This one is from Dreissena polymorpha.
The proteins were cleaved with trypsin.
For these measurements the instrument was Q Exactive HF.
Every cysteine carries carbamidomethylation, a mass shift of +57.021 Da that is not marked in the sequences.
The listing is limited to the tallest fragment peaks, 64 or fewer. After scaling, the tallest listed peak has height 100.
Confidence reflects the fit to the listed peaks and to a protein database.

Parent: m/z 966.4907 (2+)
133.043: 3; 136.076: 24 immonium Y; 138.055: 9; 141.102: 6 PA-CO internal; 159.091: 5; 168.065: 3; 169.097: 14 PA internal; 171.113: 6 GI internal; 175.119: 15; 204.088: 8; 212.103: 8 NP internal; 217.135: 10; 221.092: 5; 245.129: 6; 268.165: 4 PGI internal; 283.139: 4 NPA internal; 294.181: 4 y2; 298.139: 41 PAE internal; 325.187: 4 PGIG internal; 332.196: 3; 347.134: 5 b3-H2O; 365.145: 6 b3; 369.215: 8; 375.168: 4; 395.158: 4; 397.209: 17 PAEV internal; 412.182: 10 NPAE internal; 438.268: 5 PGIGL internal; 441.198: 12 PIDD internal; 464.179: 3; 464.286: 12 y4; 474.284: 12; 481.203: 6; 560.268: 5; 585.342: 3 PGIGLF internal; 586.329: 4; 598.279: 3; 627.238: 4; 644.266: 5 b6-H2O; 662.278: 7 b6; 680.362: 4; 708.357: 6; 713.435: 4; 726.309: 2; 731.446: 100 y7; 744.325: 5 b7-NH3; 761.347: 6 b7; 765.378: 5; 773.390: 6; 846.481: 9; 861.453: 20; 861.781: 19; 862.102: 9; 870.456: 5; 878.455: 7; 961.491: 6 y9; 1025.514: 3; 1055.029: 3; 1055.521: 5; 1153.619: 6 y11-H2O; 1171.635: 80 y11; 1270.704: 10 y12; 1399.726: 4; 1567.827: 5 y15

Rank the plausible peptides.
YSNPAEVPIDDPGIGLFK
Match confidence: 99%

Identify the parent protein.
Uncharacterized protein (DPMN_113168, A0A9D4KHY8), residues 448 to 465.

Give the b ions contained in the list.
b3, b6 and b7.

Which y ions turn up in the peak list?
y2, y4, y7, y9, y11, y12 and y15.

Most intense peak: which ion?
You are looking at y7 at m/z 731.446, which corresponds to the last 7 residues (PGIGLFK), charge 1+.